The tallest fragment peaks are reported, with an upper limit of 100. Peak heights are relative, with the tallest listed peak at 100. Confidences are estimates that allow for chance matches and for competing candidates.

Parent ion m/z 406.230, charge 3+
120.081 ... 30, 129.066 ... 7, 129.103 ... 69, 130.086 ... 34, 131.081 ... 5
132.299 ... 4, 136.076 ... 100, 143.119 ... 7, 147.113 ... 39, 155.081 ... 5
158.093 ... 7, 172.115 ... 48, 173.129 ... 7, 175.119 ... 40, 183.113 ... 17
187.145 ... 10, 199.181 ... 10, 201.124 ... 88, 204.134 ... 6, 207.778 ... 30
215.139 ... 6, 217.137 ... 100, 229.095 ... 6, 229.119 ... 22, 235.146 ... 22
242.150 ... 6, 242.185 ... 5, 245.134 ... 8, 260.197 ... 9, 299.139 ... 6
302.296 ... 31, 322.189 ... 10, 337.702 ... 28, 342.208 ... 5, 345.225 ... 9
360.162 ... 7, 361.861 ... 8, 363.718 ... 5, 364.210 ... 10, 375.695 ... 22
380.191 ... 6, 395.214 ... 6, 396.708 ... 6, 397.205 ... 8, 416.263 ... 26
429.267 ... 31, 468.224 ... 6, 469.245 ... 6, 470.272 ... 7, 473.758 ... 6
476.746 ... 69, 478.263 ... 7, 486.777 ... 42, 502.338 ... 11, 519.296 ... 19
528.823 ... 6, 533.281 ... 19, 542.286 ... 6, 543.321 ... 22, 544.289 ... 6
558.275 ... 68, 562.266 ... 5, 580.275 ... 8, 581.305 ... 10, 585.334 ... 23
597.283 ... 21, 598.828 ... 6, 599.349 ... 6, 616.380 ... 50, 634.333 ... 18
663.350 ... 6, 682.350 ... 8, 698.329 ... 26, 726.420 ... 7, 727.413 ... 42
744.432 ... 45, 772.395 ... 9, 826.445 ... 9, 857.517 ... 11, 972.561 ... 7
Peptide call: MLDLQNNKIK (99%)
Modified residues: none
Chemical formula: C52H93N15O16S
Theoretical neutral mass: 1215.6645 Da
Bond coverage: 8 of 9
From protein: Asporin (ASPN, Q9BXN1)
Location: 106-115
Taxon: Homo sapiens
Precursor neutral mass: 1215.668 Da
Peak identities:
| m/z | ion |
|---|---|
| 217.137 | a2 |
| 129.103 | y1-H2O |
| 616.380 | y5 |
| 744.432 | y6 |
| 486.777 | y8++ |
| 727.413 | y6-NH3 |
| 147.113 | y1 |
| 130.086 | y1-NH3 |
| 429.267 | y7++ |
| 698.329 | b6-NH3 |
| 543.321 | y9++ |
| 502.338 | y4 |
| 857.517 | y7 |
| 364.210 | y6-NH3++ |
| 260.197 | y2 |
| 245.134 | b2 |
| 972.561 | y8 |
| 470.272 | int. NNKI |
| 478.263 | y8-NH3++ |
| 360.162 | b3 |
| 599.349 | y5-NH3 |
| 242.185 | y2-H2O |

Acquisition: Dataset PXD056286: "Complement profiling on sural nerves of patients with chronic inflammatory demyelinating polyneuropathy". Species: Homo sapiens. The sample was digested using trypsin. Instrument used: Q Exactive HF. Fragmentation used: HCD.